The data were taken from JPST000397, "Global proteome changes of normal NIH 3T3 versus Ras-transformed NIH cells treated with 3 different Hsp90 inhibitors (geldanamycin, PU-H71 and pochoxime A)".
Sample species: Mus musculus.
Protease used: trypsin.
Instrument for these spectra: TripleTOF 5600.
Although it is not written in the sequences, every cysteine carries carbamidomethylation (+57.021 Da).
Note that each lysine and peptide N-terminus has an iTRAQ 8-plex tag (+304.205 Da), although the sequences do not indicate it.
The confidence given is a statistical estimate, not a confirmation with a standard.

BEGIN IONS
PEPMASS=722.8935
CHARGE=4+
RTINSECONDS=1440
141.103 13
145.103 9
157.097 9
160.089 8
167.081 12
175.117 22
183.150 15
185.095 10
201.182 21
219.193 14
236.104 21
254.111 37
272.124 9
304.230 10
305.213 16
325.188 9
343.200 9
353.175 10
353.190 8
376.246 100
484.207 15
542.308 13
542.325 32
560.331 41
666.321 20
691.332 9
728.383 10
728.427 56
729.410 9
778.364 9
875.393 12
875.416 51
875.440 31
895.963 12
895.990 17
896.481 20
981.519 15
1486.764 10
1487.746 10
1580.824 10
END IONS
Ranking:
1. APSPAPSSVPLGSEKPSSVSQDR (90%)
Elemental formula: C110[13C]14H206N34[15N]2O42
Matched intensity: 55%
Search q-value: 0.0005
Organism: Mus musculus
Residues the ladder does not order: P2-S3, P4-A5, P6-V9, P10-L11, G12-K15, S18-D22
Peak annotations:
376.246,b(1)
728.427,b(5)
875.416,y(8)
560.331,b(3)
254.111,int PSS-18
542.325,b(3)-18
175.117,y(1)
895.990,y(14)^2+
305.213,cleaved tag
981.519,b(8)-18
1580.824,y(12)
272.124,int PSS
691.332,y(6)
778.364,y(7)